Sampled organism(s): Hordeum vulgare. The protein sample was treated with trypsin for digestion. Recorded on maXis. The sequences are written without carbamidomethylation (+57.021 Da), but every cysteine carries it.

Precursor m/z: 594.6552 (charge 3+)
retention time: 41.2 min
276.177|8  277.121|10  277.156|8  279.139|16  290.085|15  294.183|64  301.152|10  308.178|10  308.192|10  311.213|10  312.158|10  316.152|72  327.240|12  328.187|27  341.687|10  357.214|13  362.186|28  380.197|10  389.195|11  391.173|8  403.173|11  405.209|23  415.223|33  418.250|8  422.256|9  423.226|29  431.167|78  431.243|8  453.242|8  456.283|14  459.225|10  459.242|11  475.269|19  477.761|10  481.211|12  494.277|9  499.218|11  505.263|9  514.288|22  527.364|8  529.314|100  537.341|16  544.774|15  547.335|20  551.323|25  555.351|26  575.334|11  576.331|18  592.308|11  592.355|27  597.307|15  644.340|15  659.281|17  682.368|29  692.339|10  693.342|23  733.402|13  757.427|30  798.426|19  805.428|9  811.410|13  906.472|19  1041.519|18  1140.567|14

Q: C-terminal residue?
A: K, lysine.

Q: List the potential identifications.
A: SVEVVKVTEEMKEFK
Est. probability: 99%
Also possible: none

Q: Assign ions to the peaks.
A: 294.183 [y2], 423.226 [y3], 551.323 [y4], 682.368 [y5], 341.687 [y5²⁺], 811.410 [y6], 1140.567 [y9], 798.426 [y13²⁺], 316.152 [b3], 415.223 [b4], 514.288 [b5], 277.156 [y2-NH3], 477.761 [b9-NH3²⁺], 327.240 [int. VVK], 328.187 [int. VEV], 456.283 [int. EVVK]

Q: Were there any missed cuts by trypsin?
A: n = 2; after K6 and K12.

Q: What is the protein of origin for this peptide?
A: 60S ribosomal protein L13 (F2DVU2), residues 163 to 177.